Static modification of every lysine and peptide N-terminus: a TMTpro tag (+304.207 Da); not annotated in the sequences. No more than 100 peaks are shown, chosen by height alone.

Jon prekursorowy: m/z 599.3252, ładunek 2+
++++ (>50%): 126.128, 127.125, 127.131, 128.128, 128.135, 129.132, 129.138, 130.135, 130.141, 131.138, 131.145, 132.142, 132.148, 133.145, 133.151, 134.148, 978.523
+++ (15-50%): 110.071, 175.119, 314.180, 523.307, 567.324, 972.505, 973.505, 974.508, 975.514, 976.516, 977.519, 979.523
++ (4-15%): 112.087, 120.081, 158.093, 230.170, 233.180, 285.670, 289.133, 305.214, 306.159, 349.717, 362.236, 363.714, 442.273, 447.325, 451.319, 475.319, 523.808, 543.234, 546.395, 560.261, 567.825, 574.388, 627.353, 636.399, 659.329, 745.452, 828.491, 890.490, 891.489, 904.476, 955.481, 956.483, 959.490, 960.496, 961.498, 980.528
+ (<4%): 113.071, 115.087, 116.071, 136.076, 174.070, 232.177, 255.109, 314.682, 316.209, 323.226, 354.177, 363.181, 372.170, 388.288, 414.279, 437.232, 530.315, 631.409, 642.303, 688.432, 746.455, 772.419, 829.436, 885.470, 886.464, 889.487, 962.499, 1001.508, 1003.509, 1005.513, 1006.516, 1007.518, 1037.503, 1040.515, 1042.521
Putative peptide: GIVGGGM[+15.9949]MR
Chance of being right: 99%
Calculated mass: 1196.6330 Da | Precursor mass error: +2.3 ppm | Intensity explained: 74% | Bond coverage: 8 of 8 | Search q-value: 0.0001 | From protein: Ras GTPase-activating protein-binding protein 2 (G3BP2, Q9UN86) | Protein's organism: Homo sapiens
Peaks accounted for:
* 112.087 = immonium R-NH3
* 126.128 = reporter
* 127.125 = reporter
* 127.131 = reporter
* 128.128 = reporter
* 128.135 = reporter
* 129.132 = reporter
* 129.138 = reporter
* 130.135 = reporter
* 130.141 = reporter
* 131.138 = reporter
* 131.145 = reporter
* 132.142 = reporter
* 132.148 = reporter
* 133.145 = reporter
* 133.151 = reporter
* 134.148 = reporter
* 158.093 = y1-NH3
* 175.119 = y1
* 289.133 = y2-NH3
* 305.214 = intact tag
* 306.159 = y2
* 362.236 = b1
* 447.325 = a2
* 475.319 = b2
* 546.395 = a3
* 560.261 = y6-CH4SO
* 567.324 = prec-CH4SO^2
* 567.825 = prec-CH4SO^2 iso1
* 574.388 = b3
* 631.409 = b4
* 659.329 = y7-CH4SO
* 688.432 = b5
* 745.452 = b6
* 746.455 = b6 iso1
* 828.491 = b7-CH4SO
* 1005.513 = b8-H2O
* 1006.516 = b8-H2O iso1
* 1007.518 = b8-H2O iso2

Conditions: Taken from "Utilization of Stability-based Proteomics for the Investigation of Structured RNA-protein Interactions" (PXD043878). Species sampled: Homo sapiens. The sample: strain: LNCaP; material: nuclear lysate. Protein digestion was performed with trypsin. The instrument was Orbitrap Exploris 480, and the fragmentation method was HCD.